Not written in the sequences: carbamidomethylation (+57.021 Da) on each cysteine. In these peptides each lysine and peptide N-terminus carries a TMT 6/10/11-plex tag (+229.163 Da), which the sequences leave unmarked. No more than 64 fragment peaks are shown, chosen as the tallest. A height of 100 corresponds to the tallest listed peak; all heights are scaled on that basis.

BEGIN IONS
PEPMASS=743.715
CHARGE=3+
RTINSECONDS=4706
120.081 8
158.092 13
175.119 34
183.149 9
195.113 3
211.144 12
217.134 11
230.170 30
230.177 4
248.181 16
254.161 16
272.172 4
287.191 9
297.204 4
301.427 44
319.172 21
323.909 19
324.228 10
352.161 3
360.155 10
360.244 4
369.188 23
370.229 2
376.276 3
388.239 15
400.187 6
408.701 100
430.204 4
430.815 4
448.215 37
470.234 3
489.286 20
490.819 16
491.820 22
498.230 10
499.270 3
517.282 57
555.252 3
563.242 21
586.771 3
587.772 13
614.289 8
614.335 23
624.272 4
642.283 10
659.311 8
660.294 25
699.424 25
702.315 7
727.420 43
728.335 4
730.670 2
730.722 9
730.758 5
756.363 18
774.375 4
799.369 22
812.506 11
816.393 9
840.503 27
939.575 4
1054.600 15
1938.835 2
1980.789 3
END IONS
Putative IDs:
- GTEPIIVDPFDPRDEGSR, probability 98%
PTMs: only the fixed ones
Chemical formula: C94[13C]4H154N25[15N]O33
Bond coverage: 13 of 17
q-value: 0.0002
Protein's organism: Mus musculus
Residues whose order the peaks leave open: P9-D11, P12-R13, G16-S17
Interpreted peaks:
120.081	Imm-F
158.092	y1-NH3+
175.119	y1+
183.149	int PI-CO
211.144	int PI
230.170	tag ion
254.161	int PR
287.191	b1+
319.172	y3+
324.228	int PII
360.155	int DPF
360.244	a2+
369.188	int DPR
370.229	b2-H2O+
388.239	b2+
400.187	y7-NH3++
408.701	y7++
430.204	y4-H2O+
448.215	y4+
489.286	a3+
498.230	int PRDE
499.270	b3-H2O+
517.282	b3+
555.252	int PRDEG
563.242	y5+
614.335	b4+
642.283	int PRDEGS
699.424	a5+
702.315	y6-NH3+
727.420	b5+
728.335	int PFDPRD
799.369	y7-NH3+
812.506	a6+
816.393	y7+
840.503	b6+
939.575	b7+
1054.600	b8+

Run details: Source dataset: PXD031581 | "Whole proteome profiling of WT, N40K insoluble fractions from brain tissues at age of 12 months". The sample was obtained from Mus musculus. Sample conditions: run type: fraction series; material: hippocampus; time: 12 months of age; extract: RIPA-insoluble fraction (8 M urea, 2% SDS); tmt mix: wild type and N40K transgenic; fraction: 30. Protein cleavage by trypsin. MS2 spectra: HCD, acquired on Q Exactive HF.